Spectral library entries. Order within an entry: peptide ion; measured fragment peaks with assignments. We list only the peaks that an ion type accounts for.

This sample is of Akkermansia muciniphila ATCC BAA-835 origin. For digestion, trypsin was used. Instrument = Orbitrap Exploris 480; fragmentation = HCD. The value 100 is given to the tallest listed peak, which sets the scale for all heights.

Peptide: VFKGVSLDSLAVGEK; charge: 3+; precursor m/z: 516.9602
120.0808 24 <imm. F>
129.1022 48 <y1-H2O>
130.0865 7 <y1-NH3>
143.1184 4 <AV-CO internal>
147.1128 16 <y1>
171.1136 5 <AV internal>
173.1286 22 <SL-CO internal>
187.0714 4 <GE internal>
201.1234 12 <SL internal>
203.0661 5 <DS internal>
219.1492 23 <a2>
228.1346 4 <AVG internal>
247.1450 7 <b2>
258.1447 7 <y2-H2O>
276.1718 7 <FK internal>
316.1505 6 <y3-NH3>
333.1769 51 <y3>
387.1856 5 <DSLA internal>
423.7399 9 <b8++>
432.2465 54 <y4>
458.2476 5 <b9-H2O++>
467.2619 5 <b9++>
503.2811 100 <y5>
531.3293 10 <b5>
616.3676 31 <y6>
618.3616 23 <b6>
651.8701 12 <y13++>
703.3986 47 <y7>
725.3986 7 <y14++>
731.4485 8 <b7>
800.4205 10 <y8-H2O>
818.4263 50 <y8>
846.4716 14 <b8>
915.4961 12 <b9-H2O>
931.5120 4 <y9>
933.5011 14 <b9>
1018.5439 7 <y10>
Est. probability: 0.99